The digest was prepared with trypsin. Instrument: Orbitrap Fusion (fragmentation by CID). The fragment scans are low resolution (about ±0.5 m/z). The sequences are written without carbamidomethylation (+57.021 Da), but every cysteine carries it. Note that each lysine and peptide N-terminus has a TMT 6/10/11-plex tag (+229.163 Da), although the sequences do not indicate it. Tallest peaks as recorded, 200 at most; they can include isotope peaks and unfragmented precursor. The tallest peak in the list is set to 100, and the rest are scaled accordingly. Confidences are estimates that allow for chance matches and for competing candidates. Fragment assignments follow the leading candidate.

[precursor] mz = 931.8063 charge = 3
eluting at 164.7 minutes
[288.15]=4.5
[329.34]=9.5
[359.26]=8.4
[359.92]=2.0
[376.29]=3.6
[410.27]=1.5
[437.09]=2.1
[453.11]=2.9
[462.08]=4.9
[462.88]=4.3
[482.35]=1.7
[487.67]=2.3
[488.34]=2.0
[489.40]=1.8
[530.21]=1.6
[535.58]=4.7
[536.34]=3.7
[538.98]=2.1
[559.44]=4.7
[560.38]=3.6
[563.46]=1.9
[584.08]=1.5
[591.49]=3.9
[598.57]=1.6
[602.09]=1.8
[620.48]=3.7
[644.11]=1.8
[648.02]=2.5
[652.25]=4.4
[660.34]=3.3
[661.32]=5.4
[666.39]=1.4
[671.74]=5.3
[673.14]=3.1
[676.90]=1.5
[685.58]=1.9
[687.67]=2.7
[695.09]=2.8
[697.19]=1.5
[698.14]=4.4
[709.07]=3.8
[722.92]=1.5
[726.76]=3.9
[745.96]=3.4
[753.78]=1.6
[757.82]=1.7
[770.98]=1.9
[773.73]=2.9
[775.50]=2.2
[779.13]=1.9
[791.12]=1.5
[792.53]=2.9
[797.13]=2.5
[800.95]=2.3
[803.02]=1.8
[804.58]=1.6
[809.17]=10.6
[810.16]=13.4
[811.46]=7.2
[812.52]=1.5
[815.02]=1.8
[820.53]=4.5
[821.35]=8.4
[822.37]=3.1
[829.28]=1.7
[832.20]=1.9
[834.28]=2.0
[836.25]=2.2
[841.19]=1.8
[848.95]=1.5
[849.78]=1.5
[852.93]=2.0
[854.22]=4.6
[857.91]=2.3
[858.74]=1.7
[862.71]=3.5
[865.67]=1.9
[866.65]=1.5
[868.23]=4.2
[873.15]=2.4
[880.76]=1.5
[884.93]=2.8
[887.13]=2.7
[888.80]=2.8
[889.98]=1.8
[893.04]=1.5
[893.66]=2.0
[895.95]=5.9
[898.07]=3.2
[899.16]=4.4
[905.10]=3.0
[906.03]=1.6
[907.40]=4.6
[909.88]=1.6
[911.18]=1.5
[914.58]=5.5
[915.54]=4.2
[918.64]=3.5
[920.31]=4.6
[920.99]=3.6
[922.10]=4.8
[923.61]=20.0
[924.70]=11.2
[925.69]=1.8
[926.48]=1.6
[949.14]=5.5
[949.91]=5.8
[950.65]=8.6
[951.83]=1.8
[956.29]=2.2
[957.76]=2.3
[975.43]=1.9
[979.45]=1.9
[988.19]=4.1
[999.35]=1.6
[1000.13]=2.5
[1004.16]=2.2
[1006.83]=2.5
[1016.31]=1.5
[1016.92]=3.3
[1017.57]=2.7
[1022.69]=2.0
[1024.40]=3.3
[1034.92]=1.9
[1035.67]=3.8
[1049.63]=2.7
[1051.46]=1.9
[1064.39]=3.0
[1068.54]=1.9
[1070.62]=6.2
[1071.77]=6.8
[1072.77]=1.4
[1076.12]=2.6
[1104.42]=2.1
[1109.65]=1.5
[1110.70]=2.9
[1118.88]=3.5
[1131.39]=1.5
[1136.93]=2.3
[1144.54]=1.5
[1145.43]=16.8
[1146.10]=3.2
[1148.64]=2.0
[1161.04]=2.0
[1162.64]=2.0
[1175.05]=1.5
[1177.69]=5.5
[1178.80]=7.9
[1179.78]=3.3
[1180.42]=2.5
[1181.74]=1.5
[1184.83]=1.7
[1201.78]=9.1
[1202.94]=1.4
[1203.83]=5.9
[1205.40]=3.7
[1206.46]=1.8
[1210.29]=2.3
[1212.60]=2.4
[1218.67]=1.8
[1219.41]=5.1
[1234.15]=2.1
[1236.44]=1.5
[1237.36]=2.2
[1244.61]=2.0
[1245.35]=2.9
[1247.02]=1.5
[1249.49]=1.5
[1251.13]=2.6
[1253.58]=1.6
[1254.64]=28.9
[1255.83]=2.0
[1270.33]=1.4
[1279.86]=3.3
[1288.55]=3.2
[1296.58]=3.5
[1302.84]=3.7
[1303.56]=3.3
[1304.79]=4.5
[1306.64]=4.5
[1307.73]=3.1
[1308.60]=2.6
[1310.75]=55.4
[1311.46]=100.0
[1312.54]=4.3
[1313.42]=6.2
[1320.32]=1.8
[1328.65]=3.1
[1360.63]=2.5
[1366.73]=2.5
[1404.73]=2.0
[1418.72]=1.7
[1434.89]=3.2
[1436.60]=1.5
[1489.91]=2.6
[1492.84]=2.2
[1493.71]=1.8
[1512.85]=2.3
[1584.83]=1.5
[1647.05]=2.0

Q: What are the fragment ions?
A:
288.15	y2
329.34	b1
359.26	y3
559.44	y5
660.34	y6
809.17	b13^2
820.53	y7
923.61	b7
924.70	b7 13C
1070.62	b8
1177.69	y10
1201.78	b9
1202.94	b9 13C
1302.84	b10
1306.64	y11
1307.73	y11 13C

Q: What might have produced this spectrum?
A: VPGDVLIFMTGQEDIECTAEAIR
Conf.: secure, 99%

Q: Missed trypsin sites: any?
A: The peptide contains none.